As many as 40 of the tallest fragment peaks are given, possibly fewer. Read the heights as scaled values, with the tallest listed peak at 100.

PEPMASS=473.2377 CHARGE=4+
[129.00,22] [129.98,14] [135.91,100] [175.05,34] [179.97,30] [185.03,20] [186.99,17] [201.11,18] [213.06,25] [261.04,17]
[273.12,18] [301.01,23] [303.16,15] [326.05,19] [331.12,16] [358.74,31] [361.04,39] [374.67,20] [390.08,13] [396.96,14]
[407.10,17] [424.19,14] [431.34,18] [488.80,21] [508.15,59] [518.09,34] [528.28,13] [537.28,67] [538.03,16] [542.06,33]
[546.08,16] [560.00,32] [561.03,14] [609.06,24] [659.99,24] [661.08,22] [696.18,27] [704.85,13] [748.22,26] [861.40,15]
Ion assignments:
303.16 y2
546.08 y4
331.12 y5^2+
748.22 y6
374.67 y6^2+
861.40 y7
431.34 y7^2+
488.80 y8^2+
537.28 y9^2+
358.74 y9^3+
261.04 b2
390.08 b3
518.09 b4
129.00 y1-H2O
528.28 y4-H2O or y9-H2O^2+
Top hit: LM(+15.99)EQLGEPDLSDKDRK (very strong, 99%)
Modified residues: oxidation on M2 | Share of listed intensity explained: 34% | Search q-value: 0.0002 | Protein: Acetyl-CoA carboxylase 2 (ACACB, O00763) | Location: 2258-2273 | Taxon: Homo sapiens

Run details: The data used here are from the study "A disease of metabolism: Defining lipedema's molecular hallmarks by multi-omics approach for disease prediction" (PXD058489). The biological material was derived from Homo sapiens. Sample details: run type: fraction series; material: subcutaneous adipose tissue; fraction: gel slice 1. Digestion: trypsin. Data were collected on Orbitrap Fusion Lumos. Fragment m/z values are accurate only to about 0.5.